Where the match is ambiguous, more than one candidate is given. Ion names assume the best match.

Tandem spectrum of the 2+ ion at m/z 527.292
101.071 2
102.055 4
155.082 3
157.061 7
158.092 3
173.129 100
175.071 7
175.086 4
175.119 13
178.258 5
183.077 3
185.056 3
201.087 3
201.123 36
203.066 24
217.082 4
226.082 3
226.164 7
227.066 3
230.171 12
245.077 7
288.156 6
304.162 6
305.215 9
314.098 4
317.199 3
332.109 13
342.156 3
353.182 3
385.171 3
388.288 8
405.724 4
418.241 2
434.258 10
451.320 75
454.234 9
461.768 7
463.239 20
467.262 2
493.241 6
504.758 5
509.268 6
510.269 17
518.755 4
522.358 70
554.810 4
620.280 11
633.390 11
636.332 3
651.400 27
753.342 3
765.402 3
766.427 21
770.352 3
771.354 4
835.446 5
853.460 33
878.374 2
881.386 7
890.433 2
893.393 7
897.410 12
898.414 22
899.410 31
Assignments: 451.320 = y1 +K(tmtpro) | 522.358 = y2 +A | 651.400 = y3 +E | 766.427 = y4 +D | 853.460 = y5 +S | 201.123 = b2 +SL | 288.156 = b3 +S | 633.390 = y3-H2O | 835.446 = y5-H2O | 385.171 = b4-H2O | 173.129 = a2 | 175.071 = SD-CO internal | 183.077 = EA-H2O internal | 185.056 = SD-H2O internal | 201.087 = EA internal | 203.066 = SD internal | 217.082 = DE-CO internal | 227.066 = DE-H2O internal | 245.077 = DE internal | 314.098 = SDE-H2O internal | 332.109 = SDE internal | 102.055 = immonium E | 305.215 = intact tag
Assignment: SLSDEAK(tmtpro)
Reliability: 0.98
Not ruled out: nothing close
Chemical formula: C38[13C]7H77N9[15N]2O17; Backbone bonds with an ion: 5 of 6; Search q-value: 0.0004; Source protein: Methylmalonyl-CoA epimerase, mitochondrial (Mcee, Q9D1I5); Protein positions: 146-152; Protein's organism: Mus musculus

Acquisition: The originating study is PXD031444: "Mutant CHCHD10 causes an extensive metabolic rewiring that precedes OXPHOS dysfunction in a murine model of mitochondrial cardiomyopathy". The material is from Mus musculus. Proteins were subjected to digestion with trypsin. How were the spectra acquired? On Orbitrap Fusion Lumos, using HCD.